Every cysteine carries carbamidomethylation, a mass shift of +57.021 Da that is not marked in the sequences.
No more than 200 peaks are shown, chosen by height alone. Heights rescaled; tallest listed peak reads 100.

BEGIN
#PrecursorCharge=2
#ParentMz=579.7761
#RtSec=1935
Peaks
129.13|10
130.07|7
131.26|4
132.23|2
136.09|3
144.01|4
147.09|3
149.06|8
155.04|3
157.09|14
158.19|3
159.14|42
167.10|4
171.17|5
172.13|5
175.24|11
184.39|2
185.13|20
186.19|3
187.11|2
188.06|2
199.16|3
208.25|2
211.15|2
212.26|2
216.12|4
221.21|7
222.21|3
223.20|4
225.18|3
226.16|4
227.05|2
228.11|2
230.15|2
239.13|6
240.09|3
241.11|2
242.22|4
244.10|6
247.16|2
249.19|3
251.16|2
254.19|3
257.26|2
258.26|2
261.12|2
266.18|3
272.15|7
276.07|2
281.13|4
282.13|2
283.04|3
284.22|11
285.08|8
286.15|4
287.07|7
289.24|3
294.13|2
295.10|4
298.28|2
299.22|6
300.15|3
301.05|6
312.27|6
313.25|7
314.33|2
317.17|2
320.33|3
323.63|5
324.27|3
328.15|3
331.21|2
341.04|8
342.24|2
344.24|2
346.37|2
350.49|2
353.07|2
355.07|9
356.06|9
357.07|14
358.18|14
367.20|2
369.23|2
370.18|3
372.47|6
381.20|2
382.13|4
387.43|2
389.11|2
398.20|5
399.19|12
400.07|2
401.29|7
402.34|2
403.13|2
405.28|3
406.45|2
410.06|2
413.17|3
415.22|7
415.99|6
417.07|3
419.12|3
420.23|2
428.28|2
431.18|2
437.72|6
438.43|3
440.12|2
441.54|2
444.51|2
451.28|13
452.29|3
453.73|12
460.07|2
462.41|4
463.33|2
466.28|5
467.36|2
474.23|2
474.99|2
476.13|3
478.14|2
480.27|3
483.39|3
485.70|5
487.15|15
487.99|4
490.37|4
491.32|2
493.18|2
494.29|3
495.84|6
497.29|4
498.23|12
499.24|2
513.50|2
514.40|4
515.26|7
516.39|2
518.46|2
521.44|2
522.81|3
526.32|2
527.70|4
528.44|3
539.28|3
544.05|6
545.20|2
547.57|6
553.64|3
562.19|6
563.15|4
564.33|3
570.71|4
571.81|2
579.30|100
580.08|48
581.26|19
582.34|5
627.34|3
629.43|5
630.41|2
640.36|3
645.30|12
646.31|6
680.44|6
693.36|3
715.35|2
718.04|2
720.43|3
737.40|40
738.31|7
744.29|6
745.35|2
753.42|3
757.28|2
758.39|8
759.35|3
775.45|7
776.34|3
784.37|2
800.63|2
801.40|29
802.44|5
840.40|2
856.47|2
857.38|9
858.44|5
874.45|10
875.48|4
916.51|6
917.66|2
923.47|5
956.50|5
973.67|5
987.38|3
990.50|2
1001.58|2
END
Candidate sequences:
1. NGWGVM[+15.9949]VSHR | high, 99%
Modified residues: oxidation on M6 | Molecular formula: C49H75N17O14S | Share of listed intensity explained: 21% | Peptide ends: one end was not made by the enzyme
Peak identities:
- 144.01: a2
- 155.04: b2-NH3
- 157.09: y1-H2O
- 159.14: immonium W
- 172.13: b2
- 175.24: y1
- 294.13: y2-H2O
- 295.10: y2-NH3
- 312.27: y2
- 341.04: b3-NH3
- 358.18: b3
- 381.20: y3-H2O
- 382.13: y3-NH3
- 398.20: b4-NH3
- 399.19: y3
- 400.07: y3 iso1
- 415.22: b4
- 480.27: y4-H2O
- 498.23: y4
- 499.24: y4 iso1
- 570.71: p-H2O^2
- 627.34: y5-H2O
- 645.30: y5
- 646.31: y5 iso1
- 744.29: y6
- 745.35: y6 iso1
- 784.37: y7-NH3
- 801.40: y7
- 802.44: y7 iso1

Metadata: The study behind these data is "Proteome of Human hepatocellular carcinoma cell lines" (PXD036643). The sample was prepared from Homo sapiens. The digesting enzyme was trypsin. Recorded with HCD fragmentation (instrument: Q Exactive HF). MS2 resolution: low (0.5 m/z tolerance).